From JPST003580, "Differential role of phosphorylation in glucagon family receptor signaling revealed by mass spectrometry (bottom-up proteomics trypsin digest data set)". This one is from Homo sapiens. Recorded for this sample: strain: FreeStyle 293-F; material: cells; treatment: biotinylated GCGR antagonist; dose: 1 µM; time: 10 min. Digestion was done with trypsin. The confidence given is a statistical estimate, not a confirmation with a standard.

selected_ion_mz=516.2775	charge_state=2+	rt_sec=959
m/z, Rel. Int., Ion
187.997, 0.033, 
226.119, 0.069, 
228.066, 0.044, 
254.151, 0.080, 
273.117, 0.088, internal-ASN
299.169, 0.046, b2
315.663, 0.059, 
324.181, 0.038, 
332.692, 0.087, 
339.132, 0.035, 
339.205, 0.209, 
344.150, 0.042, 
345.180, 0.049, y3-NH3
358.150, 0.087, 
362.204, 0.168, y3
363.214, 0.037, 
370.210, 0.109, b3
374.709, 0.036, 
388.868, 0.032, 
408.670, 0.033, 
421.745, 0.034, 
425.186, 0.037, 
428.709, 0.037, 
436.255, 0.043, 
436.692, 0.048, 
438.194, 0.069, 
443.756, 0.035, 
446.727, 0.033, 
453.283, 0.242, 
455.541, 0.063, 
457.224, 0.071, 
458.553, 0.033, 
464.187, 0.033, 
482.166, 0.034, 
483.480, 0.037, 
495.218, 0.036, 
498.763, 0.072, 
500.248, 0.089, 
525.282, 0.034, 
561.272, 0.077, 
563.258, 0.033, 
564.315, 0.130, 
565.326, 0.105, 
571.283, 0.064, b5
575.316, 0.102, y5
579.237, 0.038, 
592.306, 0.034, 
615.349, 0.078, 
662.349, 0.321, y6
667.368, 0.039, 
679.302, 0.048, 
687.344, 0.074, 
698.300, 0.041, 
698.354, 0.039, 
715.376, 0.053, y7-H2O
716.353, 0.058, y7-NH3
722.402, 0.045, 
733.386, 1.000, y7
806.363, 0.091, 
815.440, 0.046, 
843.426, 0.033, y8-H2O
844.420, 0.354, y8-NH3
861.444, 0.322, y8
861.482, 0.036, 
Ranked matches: {"[+57.0215]-LQASNVTNK": 0.90}
Modifications: carbamidomethylation on the N-terminus | Theoretical neutral mass: 1030.5407 Da | Mass error: -0.3 ppm | Intensity explained: 48% | Bond coverage: 6 of 8 | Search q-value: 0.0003 | Order not fixed by the main ion series: T7-K9